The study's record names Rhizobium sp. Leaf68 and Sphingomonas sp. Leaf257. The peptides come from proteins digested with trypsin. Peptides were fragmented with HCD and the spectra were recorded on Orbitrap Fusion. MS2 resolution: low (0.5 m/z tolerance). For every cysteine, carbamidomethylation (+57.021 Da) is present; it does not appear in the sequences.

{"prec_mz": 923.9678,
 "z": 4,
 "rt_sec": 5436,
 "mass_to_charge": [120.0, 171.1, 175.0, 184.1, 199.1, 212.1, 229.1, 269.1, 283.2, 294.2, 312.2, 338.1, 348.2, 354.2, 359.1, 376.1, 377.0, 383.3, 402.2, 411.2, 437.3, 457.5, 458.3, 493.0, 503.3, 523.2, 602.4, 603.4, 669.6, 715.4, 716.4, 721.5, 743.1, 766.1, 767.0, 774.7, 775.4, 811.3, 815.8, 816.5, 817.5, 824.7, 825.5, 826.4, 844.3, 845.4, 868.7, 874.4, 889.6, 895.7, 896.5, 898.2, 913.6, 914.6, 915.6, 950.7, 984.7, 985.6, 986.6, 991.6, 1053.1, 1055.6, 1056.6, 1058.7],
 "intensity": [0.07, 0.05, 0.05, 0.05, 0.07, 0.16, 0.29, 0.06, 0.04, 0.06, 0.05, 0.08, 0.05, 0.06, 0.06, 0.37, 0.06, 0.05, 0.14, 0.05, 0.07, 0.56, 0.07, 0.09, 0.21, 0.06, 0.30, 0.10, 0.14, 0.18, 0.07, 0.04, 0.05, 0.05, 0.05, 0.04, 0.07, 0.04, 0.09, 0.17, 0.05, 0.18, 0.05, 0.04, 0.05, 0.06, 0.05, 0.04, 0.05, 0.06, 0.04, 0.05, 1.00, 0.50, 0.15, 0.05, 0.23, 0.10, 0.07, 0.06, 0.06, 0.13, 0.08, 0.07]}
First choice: NNFFGSAPLRNDTNVFTSTGGTGPNAAAPTLVTGAVR (confidence 0.99)
Modified residues: none; Elemental formula: C160H250N48O53; Mass error: +2.1 ppm; Share of listed intensity explained: 70%; Cleavages seen: 13 of 36; Source protein: TonB-dependent receptor (NS258_10910, A0A147J7Z4); Order taken from the database: G5-V15, F16-G23, P24-A26, G34-R37
Peak labels: imm. F 120.0, b2-NH3 212.1, b2 229.1, a3 348.2, b3-NH3 359.1, b3 376.1, b3 13C 377.0, y4 402.2, y9(2+) 457.5, y10(2+) 493.0, y5 503.3, b4 523.2, y6 602.4, y6 13C 603.4, y14(2+) 669.6, y7 715.4, y7 13C 716.4, y8 816.5, b15(2+) 824.7, y9 913.6, y9 13C 914.6, y10 984.7, y10 13C 985.6, y11 1055.6, y11 13C 1056.6